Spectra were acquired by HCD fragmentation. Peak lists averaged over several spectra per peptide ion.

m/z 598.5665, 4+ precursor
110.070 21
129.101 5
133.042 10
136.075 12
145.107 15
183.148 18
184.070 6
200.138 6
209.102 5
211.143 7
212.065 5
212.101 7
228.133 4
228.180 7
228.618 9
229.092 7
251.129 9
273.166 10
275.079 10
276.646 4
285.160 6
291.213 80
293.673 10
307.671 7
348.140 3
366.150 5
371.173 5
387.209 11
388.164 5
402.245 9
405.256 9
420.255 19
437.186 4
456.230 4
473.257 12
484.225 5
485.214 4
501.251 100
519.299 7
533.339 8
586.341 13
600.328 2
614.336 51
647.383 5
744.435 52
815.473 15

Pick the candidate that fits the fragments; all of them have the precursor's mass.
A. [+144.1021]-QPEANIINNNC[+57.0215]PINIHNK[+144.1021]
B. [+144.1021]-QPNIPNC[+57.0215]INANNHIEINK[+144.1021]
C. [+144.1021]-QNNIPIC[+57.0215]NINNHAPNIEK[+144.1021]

[+144.1021]-QNNIPIC[+57.0215]NINNHAPNIEK[+144.1021], candidate C. Match counts for b and y ions: 3 for A, 4 for B and 10 for C.

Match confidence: secure
Identified fragments: 110.070 immonium H; 133.042 immonium C(cam); 145.107 intact tag; 183.148 int(IP-28); 200.138 int(NI-28); 209.102 int(HA); 211.143 int(IP); 212.101 int(PN); 228.133 int(NI); 229.092 int(NN); 273.166 b_1; 275.079 int(C[+57.0215]N); 291.213 y_1; 366.150 int(NNH); 371.173 int(PIC[+57.0215]); 387.209 b_2; 388.164 int(IC[+57.0215]N); 402.245 y_2-18; 420.255 y_2; 437.186 int(NNHA); 473.257 a_3; 484.225 b_3-17; 485.214 int(PIC[+57.0215]N); 501.251 b_3; 533.339 y_3; 586.341 a_4; 614.336 b_4; 647.383 y_4; 744.435 y_5; 815.473 y_6